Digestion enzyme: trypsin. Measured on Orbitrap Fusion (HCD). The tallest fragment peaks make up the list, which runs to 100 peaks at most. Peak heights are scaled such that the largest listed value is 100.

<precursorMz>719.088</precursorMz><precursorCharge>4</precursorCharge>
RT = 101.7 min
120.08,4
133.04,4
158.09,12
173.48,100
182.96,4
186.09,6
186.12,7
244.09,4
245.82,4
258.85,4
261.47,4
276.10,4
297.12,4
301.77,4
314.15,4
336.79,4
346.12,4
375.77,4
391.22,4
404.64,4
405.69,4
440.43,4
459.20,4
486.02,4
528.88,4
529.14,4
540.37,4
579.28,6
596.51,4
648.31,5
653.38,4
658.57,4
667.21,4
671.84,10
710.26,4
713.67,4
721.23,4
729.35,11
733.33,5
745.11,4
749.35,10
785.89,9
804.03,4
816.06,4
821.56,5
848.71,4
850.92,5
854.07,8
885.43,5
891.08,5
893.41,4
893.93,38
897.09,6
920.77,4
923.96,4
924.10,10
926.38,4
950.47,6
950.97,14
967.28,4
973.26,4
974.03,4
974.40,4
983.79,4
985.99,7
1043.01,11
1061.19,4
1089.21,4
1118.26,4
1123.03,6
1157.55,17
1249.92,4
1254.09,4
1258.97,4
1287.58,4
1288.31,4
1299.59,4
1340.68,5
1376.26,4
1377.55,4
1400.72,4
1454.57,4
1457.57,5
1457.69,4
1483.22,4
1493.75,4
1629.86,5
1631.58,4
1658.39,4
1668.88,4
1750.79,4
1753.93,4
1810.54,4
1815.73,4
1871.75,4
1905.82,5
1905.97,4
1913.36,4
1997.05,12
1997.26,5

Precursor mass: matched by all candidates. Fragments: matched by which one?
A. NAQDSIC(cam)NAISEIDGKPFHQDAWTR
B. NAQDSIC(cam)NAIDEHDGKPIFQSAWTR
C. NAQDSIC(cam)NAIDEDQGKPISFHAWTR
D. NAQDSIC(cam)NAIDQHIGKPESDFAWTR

Pick A, NAQDSIC(cam)NAISEIDGKPFHQDAWTR.

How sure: near certain, 99%
Interpreted peaks: imm. F = 120.08, imm. C(cam) = 133.04, a2 = 158.09, b2 = 186.09, b3-NH3 = 297.12, b3 = 314.15, C(cam)NA internal = 346.12, IC(cam)NA internal = 459.20, y9 2+ = 579.28, y5 = 648.31, y11 2+ = 671.84, y12 2+ = 729.35, y13 2+ = 785.89, y22 3+ = 854.07, y15 2+ = 893.93, y16 2+ = 950.47, b9 = 974.40, y17 2+ = 985.99, y18 2+ = 1043.01, y19 2+ = 1123.03, y9 = 1157.55, b23 2+ = 1299.59, y12 = 1457.69